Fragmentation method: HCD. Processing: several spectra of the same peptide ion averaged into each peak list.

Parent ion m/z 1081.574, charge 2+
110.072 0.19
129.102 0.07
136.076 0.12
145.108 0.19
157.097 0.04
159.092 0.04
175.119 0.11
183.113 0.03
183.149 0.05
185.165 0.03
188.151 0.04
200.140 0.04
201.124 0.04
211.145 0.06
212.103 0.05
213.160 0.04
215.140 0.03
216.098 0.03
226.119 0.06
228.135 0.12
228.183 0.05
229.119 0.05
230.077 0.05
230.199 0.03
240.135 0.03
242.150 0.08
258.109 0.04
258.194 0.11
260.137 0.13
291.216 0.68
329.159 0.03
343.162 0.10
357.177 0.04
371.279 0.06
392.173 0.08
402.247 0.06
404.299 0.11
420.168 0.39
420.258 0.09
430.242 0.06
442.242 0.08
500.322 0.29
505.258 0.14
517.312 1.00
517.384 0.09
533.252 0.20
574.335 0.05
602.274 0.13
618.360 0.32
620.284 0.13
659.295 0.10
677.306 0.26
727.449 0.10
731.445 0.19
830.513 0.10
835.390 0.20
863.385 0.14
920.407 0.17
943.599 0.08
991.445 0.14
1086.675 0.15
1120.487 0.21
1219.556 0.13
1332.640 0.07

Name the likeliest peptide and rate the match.
#1 [+144.1021]-DC[+57.0215]ISGWGAEVLVLTPEK[+144.1021] (secure)

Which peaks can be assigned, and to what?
{"291.216": "y1", "420.258": "y2", "517.312": "y3", "618.360": "y4", "731.445": "y5", "830.513": "y6", "943.599": "y7", "260.137": "b1", "420.168": "b2", "533.252": "b3", "620.284": "b4", "677.306": "b5", "863.385": "b6", "920.407": "b7", "991.445": "b8", "1120.487": "b9", "1219.556": "b10", "1332.640": "b11", "402.247": "y2-18", "602.274": "b4-18", "659.295": "b5-18", "392.173": "a2", "505.258": "a3", "835.390": "a6", "183.113": "IS-18 internal", "185.165": "VL-28 internal", "201.124": "IS internal", "213.160": "VL internal", "215.140": "LT internal", "229.119": "EV internal", "258.109": "GAE internal", "357.177": "GAEV internal", "159.092": "imm(W)", "145.108": "cleaved tag"}

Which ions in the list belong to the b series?
b1, b2, b3, b4, b5, b6, b7, b8, b9, b10 and b11.

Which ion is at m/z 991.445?
The peak at m/z 991.445 is assigned to b8, which represents the first 8 residues (DCISGWGA), charge 1+.